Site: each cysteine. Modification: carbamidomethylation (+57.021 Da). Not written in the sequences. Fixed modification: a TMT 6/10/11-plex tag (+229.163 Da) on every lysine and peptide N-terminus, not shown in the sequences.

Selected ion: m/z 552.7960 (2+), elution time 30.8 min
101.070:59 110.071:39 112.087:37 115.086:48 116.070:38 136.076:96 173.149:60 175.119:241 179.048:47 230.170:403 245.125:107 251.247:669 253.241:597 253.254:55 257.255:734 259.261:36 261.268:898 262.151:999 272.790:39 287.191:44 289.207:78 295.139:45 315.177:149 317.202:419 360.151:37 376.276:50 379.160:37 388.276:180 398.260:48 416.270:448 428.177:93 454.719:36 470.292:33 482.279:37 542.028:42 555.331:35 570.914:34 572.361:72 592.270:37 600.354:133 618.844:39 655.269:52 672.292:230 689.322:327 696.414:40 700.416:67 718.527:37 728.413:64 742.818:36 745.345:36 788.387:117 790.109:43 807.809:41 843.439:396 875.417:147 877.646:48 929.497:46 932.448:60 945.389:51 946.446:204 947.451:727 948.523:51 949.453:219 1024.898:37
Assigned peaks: 175.119 y1+ +R, 262.151 y2+ +S, 592.270 y5+ +SQD, 689.322 y6+ +P, 788.387 y7+ +V, 317.202 b1+ +S, 416.270 b2+ +V, 600.354 b4+ +PS, 728.413 b5+ +Q, 843.439 b6+ +D, 245.125 y2-NH3+, 360.151 y3-NH3+, 672.292 y6-NH3+, 398.260 b2-H2O+, 289.207 a1+, 388.276 a2+, 572.361 a4+, 700.416 a5+, 428.177 int(PSQD), 101.070 imm Q, 112.087 imm R-NH3, 230.170 whole tag
Ranked matches:
- SVPSQDSR 99%
Chemical formula: C42[13C]4H78N13[15N]O17 | Matched intensity: 44% | Cleavages seen: 7 of 7 | Protein's organism: Mytilus galloprovincialis | Residues whose order the peaks leave open: none

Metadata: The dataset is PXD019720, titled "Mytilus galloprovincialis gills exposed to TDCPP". The sample was obtained from Mytilus galloprovincialis. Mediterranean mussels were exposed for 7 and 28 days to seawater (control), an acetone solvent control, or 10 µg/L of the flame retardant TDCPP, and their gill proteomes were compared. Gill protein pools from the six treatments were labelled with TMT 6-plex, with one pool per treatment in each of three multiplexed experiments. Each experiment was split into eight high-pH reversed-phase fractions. Recorded for this sample: run type: fraction series; material: gills; mixed conditions: control, solvent control (acetone) and TDCPP 10 µg/L at 7 and 28 days; extract: high pH reversed-phase peptide fraction; fraction: fraction 2. Peptides were generated by digestion with trypsin. MS instrument: LTQ Orbitrap Elite.